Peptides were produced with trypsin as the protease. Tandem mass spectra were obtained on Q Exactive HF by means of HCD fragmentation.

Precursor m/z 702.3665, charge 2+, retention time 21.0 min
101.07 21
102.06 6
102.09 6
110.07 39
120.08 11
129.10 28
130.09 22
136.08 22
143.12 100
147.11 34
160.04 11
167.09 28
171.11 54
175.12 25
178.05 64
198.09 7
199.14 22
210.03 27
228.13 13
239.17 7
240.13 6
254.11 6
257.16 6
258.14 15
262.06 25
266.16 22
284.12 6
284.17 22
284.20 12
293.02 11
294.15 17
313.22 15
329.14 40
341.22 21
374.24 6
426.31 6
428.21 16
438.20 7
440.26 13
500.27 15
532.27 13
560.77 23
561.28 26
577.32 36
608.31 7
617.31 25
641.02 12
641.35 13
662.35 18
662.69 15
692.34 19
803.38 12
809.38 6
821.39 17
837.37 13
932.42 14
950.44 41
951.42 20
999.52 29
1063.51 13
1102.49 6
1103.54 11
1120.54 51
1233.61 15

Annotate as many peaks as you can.
- y1 +K, 147.11
- y2 +H, 284.17
- y4 +GV, 440.26
- y5 +H, 577.32
- y6 +D, 692.34
- y7 +E, 821.39
- y8 +E, 950.44
- y9 +L, 1063.51
- y9²⁺, 532.27
- y10²⁺ +G, 560.77
- y11 +L, 1233.61
- y11²⁺, 617.31
- b2 +GI, 171.11
- b3 +L, 284.20
- b4 +G, 341.22
- b11, 1120.54
- y1-H2O, 129.10
- y1-NH3, 130.09
- y2-H2O, 266.16
- y7-H2O, 803.38
- y8-H2O, 932.42
- y11-H2O²⁺, 608.31
- a2, 143.12
- a4, 313.22
- int(HGV), 294.15
- Imm-E, 102.06
- Imm-H, 110.07
- y10²⁺ M+1, 561.28

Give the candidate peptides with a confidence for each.
GILGLEEDHGVHK
Posterior probability: 0.99

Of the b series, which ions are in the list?
b2, b3, b4 and b11.

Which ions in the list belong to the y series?
y1, y2, y4, y5, y6, y7, y8, y9, y10 and y11.

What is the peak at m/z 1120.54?
The peak at m/z 1120.54 is assigned to b11, which represents the first 11 residues (GILGLEEDHGV), charge 1+.

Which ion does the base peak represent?
Identity of m/z 143.12: a2 - the first 2 residues (GI), charge 1+, minus CO.